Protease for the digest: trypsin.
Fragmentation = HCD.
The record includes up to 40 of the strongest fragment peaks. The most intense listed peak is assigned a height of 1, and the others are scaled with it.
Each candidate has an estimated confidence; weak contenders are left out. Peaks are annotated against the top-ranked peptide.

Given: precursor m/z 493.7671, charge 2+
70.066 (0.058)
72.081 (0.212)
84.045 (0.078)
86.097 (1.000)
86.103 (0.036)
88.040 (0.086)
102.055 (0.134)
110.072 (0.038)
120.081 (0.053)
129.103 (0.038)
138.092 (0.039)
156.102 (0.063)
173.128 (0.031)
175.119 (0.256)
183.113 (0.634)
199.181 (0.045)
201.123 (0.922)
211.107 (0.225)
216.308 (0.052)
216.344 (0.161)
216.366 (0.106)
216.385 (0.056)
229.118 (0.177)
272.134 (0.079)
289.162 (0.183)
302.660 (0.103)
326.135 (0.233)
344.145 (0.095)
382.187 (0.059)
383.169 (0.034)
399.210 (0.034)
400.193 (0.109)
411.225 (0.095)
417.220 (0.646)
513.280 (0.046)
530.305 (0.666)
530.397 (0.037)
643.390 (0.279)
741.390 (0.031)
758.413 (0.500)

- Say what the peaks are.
  y1 +R at 175.119, y2 +N at 289.162, y3 +Q at 417.220, y4 +L at 530.305, y5 +L at 643.390, y6 +D at 758.413, b2 +EV at 229.118, b3 +D at 344.145, y2-NH3 at 272.134, y3-H2O at 399.210, y3-NH3 at 400.193, y4-NH3 at 513.280, y6-NH3 at 741.390, b2-H2O at 211.107, b3-H2O at 326.135, a1 at 102.055, a2 at 201.123, immonium V at 72.081, immonium E-H2O at 84.045, immonium L/I at 86.097, immonium D at 88.040

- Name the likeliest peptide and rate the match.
  1. EVDLLQNR, probability 0.99

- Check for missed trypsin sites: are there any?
  No.

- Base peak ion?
  m/z 86.097 is identified as immonium L/I, representing the immonium ion of leucine or isoleucine.

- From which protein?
  Lamin (EmuJ_000973400, A0A068YFE8), residues 362 to 369.

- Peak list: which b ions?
  b2 and b3.